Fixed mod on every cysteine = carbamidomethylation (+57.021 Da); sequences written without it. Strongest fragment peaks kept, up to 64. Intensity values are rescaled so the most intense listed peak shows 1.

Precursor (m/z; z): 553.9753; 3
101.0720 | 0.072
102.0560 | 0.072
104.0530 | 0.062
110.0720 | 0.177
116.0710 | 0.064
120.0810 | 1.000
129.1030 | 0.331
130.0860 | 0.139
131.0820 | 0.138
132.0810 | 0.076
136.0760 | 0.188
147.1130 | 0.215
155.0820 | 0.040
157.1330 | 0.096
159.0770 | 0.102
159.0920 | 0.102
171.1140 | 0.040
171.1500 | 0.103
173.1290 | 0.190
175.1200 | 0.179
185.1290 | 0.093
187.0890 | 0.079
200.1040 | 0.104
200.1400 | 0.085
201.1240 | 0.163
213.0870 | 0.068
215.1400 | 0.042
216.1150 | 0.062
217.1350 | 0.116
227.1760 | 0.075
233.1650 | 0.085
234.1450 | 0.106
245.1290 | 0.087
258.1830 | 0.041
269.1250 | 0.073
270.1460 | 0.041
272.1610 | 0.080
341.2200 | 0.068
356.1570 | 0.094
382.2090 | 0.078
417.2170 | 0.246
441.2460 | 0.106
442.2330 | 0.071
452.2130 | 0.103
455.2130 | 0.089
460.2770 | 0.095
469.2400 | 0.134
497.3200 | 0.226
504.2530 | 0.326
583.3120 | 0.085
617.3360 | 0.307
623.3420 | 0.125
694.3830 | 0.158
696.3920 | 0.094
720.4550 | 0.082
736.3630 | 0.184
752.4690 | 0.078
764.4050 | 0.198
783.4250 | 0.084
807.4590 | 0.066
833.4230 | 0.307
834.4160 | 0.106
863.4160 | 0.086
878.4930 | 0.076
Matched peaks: 175.1200 y1 | 417.2170 y3 | 504.2530 y4 | 617.3360 y5 | 764.4050 y6 | 201.1240 b2 | 783.4250 b7 | 878.4930 b8-H2O | 173.1290 a2 | 455.2130 internal PDLE | 101.0720 imm Q | 102.0560 imm E | 120.0810 imm F
Proposed sequence: SIKPDLELFLSQNR
Confidence: 0.99
Not ruled out: none found
PTMs: none; Precursor mass error: +2.9 ppm; Matched intensity: 35%; Protein: Glutamate--tRNA ligase, mitochondrial (NCU00466, Q7RXX9); Precursor neutral mass: 1658.904 Da

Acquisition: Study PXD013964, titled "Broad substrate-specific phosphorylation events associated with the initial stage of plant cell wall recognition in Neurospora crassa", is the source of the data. Sampled organism(s): Neurospora crassa. The digest was prepared with trypsin. Which instrument? Q Exactive.